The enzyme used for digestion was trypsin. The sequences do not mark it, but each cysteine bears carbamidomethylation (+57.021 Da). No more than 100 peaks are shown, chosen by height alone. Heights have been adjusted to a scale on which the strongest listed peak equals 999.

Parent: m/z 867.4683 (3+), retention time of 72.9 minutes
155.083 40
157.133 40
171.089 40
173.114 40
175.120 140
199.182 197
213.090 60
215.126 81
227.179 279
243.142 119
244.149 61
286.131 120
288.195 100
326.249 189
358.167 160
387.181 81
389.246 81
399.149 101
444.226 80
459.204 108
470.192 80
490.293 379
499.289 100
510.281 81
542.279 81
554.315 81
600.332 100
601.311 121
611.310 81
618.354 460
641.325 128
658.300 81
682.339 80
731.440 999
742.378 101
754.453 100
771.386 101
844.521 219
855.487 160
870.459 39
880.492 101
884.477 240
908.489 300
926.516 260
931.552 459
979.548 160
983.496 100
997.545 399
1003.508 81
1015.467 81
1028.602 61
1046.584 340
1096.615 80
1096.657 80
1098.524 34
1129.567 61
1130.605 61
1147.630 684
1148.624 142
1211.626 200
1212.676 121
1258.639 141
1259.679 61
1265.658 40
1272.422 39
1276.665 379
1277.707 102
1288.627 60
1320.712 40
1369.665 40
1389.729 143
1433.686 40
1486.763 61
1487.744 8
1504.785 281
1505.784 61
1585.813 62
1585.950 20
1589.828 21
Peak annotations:
175.120  y1
199.182  a2
227.179  b2
288.195  y2
326.249  b3
389.246  y3
459.204  internal-DLET
490.293  y4
600.332  y5-H2O
601.311  y5-NH3
618.354  y5
731.440  y6
754.453  b7
844.521  y7
855.487  b8
908.489  b9-H2O
926.516  b9
931.552  y8
979.548  b10-H2O
997.545  b10
1028.602  y9-H2O
1046.584  y9
1096.615  b11
1129.567  y21-NH3^2
1130.605  y10-NH3
1147.630  y10
1148.624  y10 M+1
1211.626  b12
1258.639  y11-H2O
1259.679  y11-NH3
1276.665  y11
1389.729  y12
1486.763  y13-H2O
1487.744  y13-NH3
1504.785  y13
1505.784  y13 M+1
1585.813  y14-H2O
Candidate: ILVLDEATAAVDLETDSLIQTTIR
Confidence: 99%
Chemical formula: C113H194N28O41; Precursor error: -4.8 ppm; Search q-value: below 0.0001; Measured neutral mass: 2599.383 Da; Order not shown by the fragments: L4-A7